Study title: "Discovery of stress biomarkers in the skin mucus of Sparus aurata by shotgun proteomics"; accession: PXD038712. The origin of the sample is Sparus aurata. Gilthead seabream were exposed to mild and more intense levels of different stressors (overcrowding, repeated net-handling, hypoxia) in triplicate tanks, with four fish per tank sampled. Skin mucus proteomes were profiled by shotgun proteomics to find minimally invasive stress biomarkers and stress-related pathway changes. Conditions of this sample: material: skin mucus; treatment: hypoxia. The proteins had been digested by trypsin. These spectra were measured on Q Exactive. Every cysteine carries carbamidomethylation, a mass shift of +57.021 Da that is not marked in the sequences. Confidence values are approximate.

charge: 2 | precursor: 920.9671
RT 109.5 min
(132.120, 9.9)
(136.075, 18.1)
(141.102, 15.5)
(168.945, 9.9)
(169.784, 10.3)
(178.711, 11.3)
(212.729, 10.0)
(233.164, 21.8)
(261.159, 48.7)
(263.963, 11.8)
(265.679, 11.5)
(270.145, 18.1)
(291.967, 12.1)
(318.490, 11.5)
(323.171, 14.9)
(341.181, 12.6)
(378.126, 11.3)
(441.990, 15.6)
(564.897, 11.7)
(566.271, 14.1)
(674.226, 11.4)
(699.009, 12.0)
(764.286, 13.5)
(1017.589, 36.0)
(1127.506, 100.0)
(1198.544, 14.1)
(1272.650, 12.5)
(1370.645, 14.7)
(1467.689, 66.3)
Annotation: [(136.075, "imm(Y)"), (233.164, "a2"), (261.159, "b2"), (270.145, "int. PAT"), (341.181, "int. PATA"), (566.271, "y5"), (1127.506, "y10"), (1198.544, "y11"), (1370.645, "y13"), (1467.689, "y14")]
Match: FLIPATAPTSFEGNYGR (prob. 0.90)
Mods: none
Molecular formula: C85H125N21O25
Calculated mass: 1839.9155 Da
Precursor error: +2.2 ppm
Backbone bonds with an ion: 6 of 16
Protein's organism: Sparus aurata
Observed mass: 1839.920 Da